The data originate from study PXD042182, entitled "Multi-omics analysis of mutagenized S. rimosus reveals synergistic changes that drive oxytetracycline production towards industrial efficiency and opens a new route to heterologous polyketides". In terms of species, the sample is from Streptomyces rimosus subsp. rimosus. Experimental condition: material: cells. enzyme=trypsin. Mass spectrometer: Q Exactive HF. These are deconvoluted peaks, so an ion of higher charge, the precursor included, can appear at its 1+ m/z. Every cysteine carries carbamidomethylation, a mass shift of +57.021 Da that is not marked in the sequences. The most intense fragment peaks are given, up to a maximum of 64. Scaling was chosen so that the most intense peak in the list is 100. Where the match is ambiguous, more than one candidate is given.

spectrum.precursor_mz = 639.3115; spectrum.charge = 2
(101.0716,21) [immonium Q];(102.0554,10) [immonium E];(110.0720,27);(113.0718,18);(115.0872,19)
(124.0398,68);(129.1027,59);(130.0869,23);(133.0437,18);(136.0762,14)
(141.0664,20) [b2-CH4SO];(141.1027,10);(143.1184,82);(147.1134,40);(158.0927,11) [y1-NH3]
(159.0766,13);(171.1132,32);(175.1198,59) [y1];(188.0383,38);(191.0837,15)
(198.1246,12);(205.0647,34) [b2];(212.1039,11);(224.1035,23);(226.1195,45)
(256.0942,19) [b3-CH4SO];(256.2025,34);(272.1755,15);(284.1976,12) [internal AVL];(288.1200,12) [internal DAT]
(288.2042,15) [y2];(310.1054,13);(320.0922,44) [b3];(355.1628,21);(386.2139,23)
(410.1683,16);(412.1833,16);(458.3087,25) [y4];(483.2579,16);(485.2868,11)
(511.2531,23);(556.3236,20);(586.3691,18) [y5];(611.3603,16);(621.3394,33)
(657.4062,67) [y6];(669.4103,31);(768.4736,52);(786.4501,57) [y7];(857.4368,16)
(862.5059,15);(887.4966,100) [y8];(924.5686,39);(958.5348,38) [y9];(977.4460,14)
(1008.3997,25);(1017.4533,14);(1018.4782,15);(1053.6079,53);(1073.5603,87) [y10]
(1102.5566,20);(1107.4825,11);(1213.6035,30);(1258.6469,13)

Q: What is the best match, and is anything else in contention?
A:
1. GM[Oxidation]DATEAQAVLR: 0.99

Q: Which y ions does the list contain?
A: y1, y2, y4, y5, y6, y7, y8, y9 and y10.

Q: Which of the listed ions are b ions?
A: b2 and b3.

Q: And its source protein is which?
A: Large ribosomal subunit protein uL22 (rplV, A0ABY3Z3J7), residues 34 to 45.